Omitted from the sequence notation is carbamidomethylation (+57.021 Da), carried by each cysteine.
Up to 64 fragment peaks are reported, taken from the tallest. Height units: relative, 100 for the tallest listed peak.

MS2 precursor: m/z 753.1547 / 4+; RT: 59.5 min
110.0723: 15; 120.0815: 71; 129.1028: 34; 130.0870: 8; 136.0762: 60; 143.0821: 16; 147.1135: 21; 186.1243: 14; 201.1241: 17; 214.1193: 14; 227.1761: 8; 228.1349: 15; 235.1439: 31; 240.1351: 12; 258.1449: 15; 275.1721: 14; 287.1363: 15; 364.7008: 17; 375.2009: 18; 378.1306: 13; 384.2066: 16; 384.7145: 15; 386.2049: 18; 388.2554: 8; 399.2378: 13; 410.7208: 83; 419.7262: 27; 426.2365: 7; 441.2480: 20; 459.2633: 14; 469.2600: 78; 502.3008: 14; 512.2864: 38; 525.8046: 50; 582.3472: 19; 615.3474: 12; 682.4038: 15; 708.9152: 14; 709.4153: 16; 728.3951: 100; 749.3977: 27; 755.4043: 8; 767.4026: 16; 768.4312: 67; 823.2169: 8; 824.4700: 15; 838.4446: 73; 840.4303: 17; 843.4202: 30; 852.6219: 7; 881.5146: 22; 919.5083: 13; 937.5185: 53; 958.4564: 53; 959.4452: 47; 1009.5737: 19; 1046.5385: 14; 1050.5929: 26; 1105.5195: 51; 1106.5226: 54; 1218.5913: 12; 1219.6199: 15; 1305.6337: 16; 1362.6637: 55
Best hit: (+42.01)-AGKAAAPGTAVLLVTANVGSLFDDPENLQK
Reliability: 0.99
Formula: C133H217N35O44 | Theoretical neutral mass: 3008.5819 Da | Mass error: +2.6 ppm | Protein: Inositol polyphosphate-5-phosphatase A (INPP5A, Q14642) | Position in protein: 2-31
Identified fragments:
- 147.1135: y1
- 275.1721: y2
- 388.2554: y3
- 502.3008: y4
- 728.3951: y6
- 364.7008: y6^2+
- 843.4202: y7
- 958.4564: y8
- 1105.5195: y9
- 1218.5913: y10
- 1305.6337: y11
- 1362.6637: y12
- 441.2480: b5
- 512.2864: b6
- 767.4026: b9
- 384.2066: b9^2+
- 838.4446: b10
- 419.7262: b10^2+
- 937.5185: b11
- 469.2600: b11^2+
- 1050.5929: b12
- 525.8046: b12^2+
- 582.3472: b13^2+
- 682.4038: b15^2+
- 824.4700: b18^2+
- 129.1028: y1-H2O
- 130.0870: y1-NH3
- 258.1449: y2-NH3
- 749.3977: b9-H2O
- 375.2009: b9-H2O^2+
- 410.7208: b10-H2O^2+
- 919.5083: b11-H2O
- 708.9152: b16-H2O^2+
- 709.4153: b16-NH3^2+
- 143.0821: a2
- 186.1243: GK internal
- 201.1241: VT internal
- 214.1193: NV internal
- 227.1761: LL internal
- 228.1349: NL internal
- 240.1351: AAP internal
- 287.1363: TAN internal
- 378.1306: FDD internal
- 386.2049: VTAN internal
- 426.2365: PGTAV internal
- 120.0815: immonium F
- 1106.5226: y9 iso1

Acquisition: Species of origin: Homo sapiens. Proteolysis was carried out with trypsin. Fragmentation type: HCD.